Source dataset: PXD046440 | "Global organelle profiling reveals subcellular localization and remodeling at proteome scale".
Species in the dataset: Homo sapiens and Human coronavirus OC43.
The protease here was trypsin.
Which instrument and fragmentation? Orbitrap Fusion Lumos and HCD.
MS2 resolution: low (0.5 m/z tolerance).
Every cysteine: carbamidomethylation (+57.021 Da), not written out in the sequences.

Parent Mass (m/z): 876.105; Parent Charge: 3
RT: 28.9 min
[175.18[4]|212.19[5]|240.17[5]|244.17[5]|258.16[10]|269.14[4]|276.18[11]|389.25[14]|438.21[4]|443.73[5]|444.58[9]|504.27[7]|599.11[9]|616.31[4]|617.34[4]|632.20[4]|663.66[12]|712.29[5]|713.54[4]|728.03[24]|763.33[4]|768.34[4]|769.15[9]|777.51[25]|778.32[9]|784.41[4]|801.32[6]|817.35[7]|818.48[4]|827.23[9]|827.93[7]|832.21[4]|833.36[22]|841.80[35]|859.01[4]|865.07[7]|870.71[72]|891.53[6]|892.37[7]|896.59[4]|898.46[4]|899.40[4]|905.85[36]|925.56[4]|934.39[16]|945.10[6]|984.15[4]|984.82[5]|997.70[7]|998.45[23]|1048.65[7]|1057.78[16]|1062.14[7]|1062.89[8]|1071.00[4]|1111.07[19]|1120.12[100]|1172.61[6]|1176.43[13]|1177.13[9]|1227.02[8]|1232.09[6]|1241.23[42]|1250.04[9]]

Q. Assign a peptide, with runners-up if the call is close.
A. EREALLAQREEEVQQGQQDLEK
Estimated confidence: 0.99

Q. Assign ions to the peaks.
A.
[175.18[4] ?|212.19[5] ?|240.17[5] ?|244.17[5] ?|258.16[10] a2 or y2-H2O|269.14[4] b2-NH3|276.18[11] y2|389.25[14] y3|438.21[4] ?|443.73[5] ?|444.58[9] ?|504.27[7] y4|599.11[9] b10++ or b5|616.31[4] ?|617.34[4] ?|632.20[4] y5|663.66[12] b11++|712.29[5] b6|713.54[4] ?|728.03[24] b12++|763.33[4] ?|768.34[4] ?|769.15[9] ?|777.51[25] b13++|778.32[9] ?|784.41[4] ?|801.32[6] ?|817.35[7] y7|818.48[4] y7 isotope|827.23[9] ?|827.93[7] ?|832.21[4] ?|833.36[22] y21+++|841.80[35] b14++|859.01[4] ?|865.07[7] ?|870.71[72] ?|891.53[6] ?|892.37[7] ?|896.59[4] ?|898.46[4] ?|899.40[4] ?|905.85[36] b15++|925.56[4] ?|934.39[16] b16++|945.10[6] ?|984.15[4] ?|984.82[5] ?|997.70[7] ?|998.45[23] b17++|1048.65[7] ?|1057.78[16] ?|1062.14[7] ?|1062.89[8] ?|1071.00[4] y18++|1111.07[19] ?|1120.12[100] ?|1172.61[6] y10|1176.43[13] b20++|1177.13[9] ?|1227.02[8] ?|1232.09[6] ?|1241.23[42] ?|1250.04[9] ?]

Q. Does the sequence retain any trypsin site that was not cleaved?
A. The enzyme failed to cut after R2 and R9, giving a count of 2.

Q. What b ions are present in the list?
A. b6, b11, b12, b13, b14, b15, b16, b17 and b20.

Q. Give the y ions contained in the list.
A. y2, y3, y4, y5, y7, y10, y18 and y21.